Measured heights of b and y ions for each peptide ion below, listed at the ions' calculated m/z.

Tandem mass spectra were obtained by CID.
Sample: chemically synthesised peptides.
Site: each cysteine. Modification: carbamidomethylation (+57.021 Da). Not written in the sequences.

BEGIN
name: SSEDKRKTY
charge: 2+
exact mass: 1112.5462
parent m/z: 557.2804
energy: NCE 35
Mass         I            assignment
175.0713     0.10         b2
182.0812     0.13         y1
283.1288     0.25         y2
284.1661     0.09         y4++
304.1139     0.10         b3
348.2136     0.23         y5++
405.7271     0.32         y6++
411.2238     0.10         y3
416.2196     0.81         b7++
419.1409     0.44         b4
466.7434     0.71         b8++
470.2484     0.32         y7++
513.7643     0.53         y8++
547.2358     0.16         b5
567.3250     0.29         y4
695.4199     1.00         y5
703.3369     0.08         b6
810.4468     0.22         y6
831.4319     0.55         b7
932.4796     0.01         b8
939.4894     0.22         y7
END

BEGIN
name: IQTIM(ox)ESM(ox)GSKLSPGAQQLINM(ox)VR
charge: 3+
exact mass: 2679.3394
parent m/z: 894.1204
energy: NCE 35
Mass         I            assignment
343.1976     0.03         b3
421.2228     0.04         y3
456.2816     0.03         b4
509.2791     0.02         y8++
535.2657     0.19         y4
544.7977     0.02         y9++
603.3171     0.04         b5
619.7914     0.05         b11++
621.8348     1.00         y11++
648.3497     0.28         y5
665.3508     0.13         y12++
676.3334     0.04         b12++
719.8494     0.10         b13++
721.8928     0.08         y13++
732.3597     0.04         b6
761.4338     0.18         y6
768.3759     0.05         b14++
785.9403     0.09         y14++
819.3917     0.06         b7
829.4564     0.06         y15++
832.4052     0.13         b16++
857.9670     0.14         y16++
931.4847     0.08         y17++
960.4637     0.15         b18++
966.4271     0.04         b8
975.0008     0.16         y18++
1017.0057    0.12         b19++
1017.5510    0.30         y8
1023.4485    0.02         b9
1039.5221    0.13         y19++
1073.5477    0.20         b20++
1088.5881    0.03         y9
1110.4806    0.12         b10
1113.0398    0.35         y20++
1130.5692    0.04         b21++
1145.6095    0.06         y10
1169.5818    0.17         y21++
1204.0869    0.09         b22++
1220.1057    0.91         y22++
1238.5756    0.05         b11
1242.6624    0.39         y11
1253.6211    0.24         b23++
1284.1349    0.02         y23++
1329.6943    0.07         y12
1351.6595    0.08         b12
1438.6917    0.27         b13
1442.7784    0.02         y13
1663.8030    0.02         b16
END

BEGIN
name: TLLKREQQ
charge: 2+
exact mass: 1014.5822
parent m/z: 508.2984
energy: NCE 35
Mass         I            assignment
147.0764     0.02         y1
215.1390     0.31         b2
275.1350     0.03         y2
328.2231     0.07         b3
344.6905     0.08         y5++
401.2325     1.00         y6++
435.2638     0.11         b7++
456.3181     0.03         b4
457.7745     0.15         y7++
560.2787     0.30         y4
612.4191     0.05         b5
688.3737     0.44         y5
741.4617     0.12         b6
801.4577     0.51         y6
869.5203     0.14         b7
END

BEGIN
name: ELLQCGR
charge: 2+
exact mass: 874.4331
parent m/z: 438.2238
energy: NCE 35
Mass         I            assignment
175.1190     0.02         y1
232.1404     0.27         y2
243.1339     0.11         b2
260.6185     0.12         y4++
317.1605     0.44         y5++
356.2180     0.07         b3
373.7025     0.02         y6++
392.1711     1.00         y3
484.2766     0.04         b4
520.2296     0.58         y4
633.3137     0.23         y5
END

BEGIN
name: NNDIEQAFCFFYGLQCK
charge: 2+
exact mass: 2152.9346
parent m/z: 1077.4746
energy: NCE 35
Mass         I            assignment
307.1435     0.04         y2
344.1201     0.11         b3
435.2020     0.18         y3
457.2041     0.10         b4
548.2861     0.11         y4
586.2467     0.09         b5
605.3076     0.67         y5
714.3053     0.07         b6
720.8256     0.01         y11++
768.3709     0.97         y6
784.8549     0.04         y12++
785.3424     0.23         b7
849.3762     0.02         y13++
905.9182     0.06         y14++
915.4393     0.85         y7
932.4108     0.25         b8
963.4317     0.02         y15++
1020.4531    0.05         y16++
1062.5077    0.40         y8
1092.4415    0.05         b9
1222.5383    0.93         y9
1239.5099    0.19         b10
1369.6068    1.00         y10
1386.5784    0.26         b11
1440.6439    0.53         y11
1549.6416    0.31         b12
1568.7025    0.31         y12
1606.6631    0.06         b13
1697.7451    0.31         y13
1719.7472    0.17         b14
1810.8291    0.04         y14
1847.8058    0.10         b15
1925.8561    0.02         y15
END

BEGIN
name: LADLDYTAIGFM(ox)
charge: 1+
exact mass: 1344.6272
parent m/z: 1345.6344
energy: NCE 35
Mass         I            assignment
483.2272     0.14         y4
528.2664     0.31         b5
554.2643     0.23         y5
655.3120     0.23         y6
792.3774     0.37         b7
818.3753     0.20         y7
863.4146     0.74         b8
933.4022     0.20         y8
976.4986     1.00         b9
1033.5200    0.17         b10
1046.4863    0.03         y9
1180.5885    0.23         b11
END